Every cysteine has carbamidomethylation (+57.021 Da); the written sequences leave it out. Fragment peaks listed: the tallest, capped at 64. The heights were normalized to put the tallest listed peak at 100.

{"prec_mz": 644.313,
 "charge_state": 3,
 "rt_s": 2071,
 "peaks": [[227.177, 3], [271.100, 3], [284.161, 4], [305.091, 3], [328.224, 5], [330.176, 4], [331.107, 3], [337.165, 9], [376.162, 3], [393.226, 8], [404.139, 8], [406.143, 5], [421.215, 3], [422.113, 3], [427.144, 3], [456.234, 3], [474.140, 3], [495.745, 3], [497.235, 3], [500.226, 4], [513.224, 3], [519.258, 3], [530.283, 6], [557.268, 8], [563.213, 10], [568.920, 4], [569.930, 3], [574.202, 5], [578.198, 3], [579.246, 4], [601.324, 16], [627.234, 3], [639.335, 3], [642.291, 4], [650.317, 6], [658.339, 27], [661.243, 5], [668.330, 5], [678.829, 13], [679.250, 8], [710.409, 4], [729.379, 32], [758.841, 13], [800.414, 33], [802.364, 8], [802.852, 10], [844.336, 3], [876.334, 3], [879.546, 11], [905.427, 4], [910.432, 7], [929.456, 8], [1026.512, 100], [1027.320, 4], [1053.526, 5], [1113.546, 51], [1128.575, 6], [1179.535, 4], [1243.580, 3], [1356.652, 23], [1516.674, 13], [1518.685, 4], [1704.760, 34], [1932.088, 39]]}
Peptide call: LITSCGWSPEAAGAHAFR - high
Modifications: only the fixed ones; Elemental formula: C85H127N25O25S; Theoretical neutral mass: 1929.9156 Da; Share of listed intensity explained: 69%; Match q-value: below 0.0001; Protein match: FtsZ-localized protein C (fzlC, A0A0H3C3S1); Species: Caulobacter vibrioides
Matched peaks: y10 1026.512, y11 1113.546, y16 1704.760, y8 800.414, y7 729.379, y6 658.339, y13 1356.652, y5 601.324, y14 1516.674, y13++ 678.829, y14++ 758.841, internal AGAH 337.165, internal CGW 404.139, y3 393.226, y15++ 802.364, y11++ 557.268, y9 929.456, y4 530.283, y12++ 650.317, b3 328.224, internal TSCG 406.143, b8 905.427, internal SCG 305.091, y9-H2O++ 456.234, internal PEAAGA 497.235, b2 227.177

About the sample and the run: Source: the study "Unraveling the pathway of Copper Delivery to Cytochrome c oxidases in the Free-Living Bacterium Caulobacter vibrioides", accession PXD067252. The sample was sourced from Caulobacter vibrioides NA1000. Experimental condition: strain: NA1000; material: whole cells. Protease: trypsin. Acquisition was done on timsTOF Pro.